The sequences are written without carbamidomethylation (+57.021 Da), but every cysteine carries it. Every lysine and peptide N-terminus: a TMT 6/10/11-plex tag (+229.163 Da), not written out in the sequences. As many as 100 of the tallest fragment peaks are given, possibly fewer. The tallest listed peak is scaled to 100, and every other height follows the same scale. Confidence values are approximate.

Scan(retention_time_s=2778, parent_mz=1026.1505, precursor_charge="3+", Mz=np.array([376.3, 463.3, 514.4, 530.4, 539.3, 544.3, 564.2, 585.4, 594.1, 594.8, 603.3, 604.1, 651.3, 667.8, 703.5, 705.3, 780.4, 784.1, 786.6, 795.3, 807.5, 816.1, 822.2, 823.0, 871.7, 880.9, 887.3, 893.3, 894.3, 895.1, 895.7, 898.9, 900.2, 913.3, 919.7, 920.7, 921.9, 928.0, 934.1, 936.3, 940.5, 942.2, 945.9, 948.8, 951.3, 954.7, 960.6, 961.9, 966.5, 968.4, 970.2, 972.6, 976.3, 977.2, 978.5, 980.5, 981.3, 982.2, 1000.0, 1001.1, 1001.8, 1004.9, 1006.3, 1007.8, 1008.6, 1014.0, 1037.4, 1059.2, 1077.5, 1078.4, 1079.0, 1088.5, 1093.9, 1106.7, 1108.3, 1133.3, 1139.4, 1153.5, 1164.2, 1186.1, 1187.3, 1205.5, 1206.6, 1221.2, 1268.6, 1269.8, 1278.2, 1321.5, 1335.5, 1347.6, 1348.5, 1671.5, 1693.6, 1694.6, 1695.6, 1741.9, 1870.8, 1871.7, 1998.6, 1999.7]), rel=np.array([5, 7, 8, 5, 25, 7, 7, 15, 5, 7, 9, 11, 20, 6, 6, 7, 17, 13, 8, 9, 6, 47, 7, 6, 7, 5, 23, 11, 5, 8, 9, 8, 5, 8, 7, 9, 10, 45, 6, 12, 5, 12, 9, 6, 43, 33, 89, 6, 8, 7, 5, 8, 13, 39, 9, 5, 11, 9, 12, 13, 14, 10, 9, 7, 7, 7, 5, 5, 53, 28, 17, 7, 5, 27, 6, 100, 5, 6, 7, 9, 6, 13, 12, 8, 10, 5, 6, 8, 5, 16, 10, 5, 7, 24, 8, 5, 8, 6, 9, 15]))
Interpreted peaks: 376.3 (y1) | 463.3 (y2) | 539.3 (y8^2+) | 564.2 (y3) | 603.3 (y9^2+) | 604.1 (b4) | 651.3 (y4) | 667.8 (y10^2+) | 703.5 (y11^2+) | 705.3 (b5) | 780.4 (y5) | 816.1 (y13^2+) | 822.2 (b15-98^2+) | 893.3 (y6) | 894.3 (y6 isotope) | 936.3 (b16^2+ or y16-18^2+) | 945.9 (y16^2+) | 951.3 (b17-98^2+) | 980.5 (y7) | 1000.0 (b17^2+) | 1077.5 (y8) | 1078.4 (y8 isotope) | 1088.5 (b9-98) | 1139.4 (b20-18^2+) | 1164.2 (b21-98^2+) | 1186.1 (y20^2+) | 1205.5 (y9) | 1206.6 (y9 isotope) | 1347.6 (b12-98) | 1348.5 (b12-98 isotope) | 1870.8 (b16) | 1871.7 (b16 isotope) | 1998.6 (b17)
Putative peptide: DTSATS[Phospho]QSVN[Deamidated]GSPQAEQPSLESTSK via the M+1 peak
Conf.: moderate
Alternatives: DTSATS[Phospho]Q[Deamidated]SVNGSPQAEQPSLESTSK via the M+1 peak (very weak)
Protein: Zinc finger C3HC-type protein 1 (ZC3HC1, Q86WB0)
Residues: 51-75
Observed mass: 3075.430 Da (M+1 peak)

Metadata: In terms of species, the sample is from Homo sapiens. Experimental condition: strain: HEK293T; material: cells; extract: phosphopeptide enrichment (Fe-NTA); fraction: 2. The protein sample was treated with trypsin for digestion. The spectra come from Orbitrap Fusion Lumos, and fragmentation was by CID. Expect fragment mass errors of up to 0.5 m/z.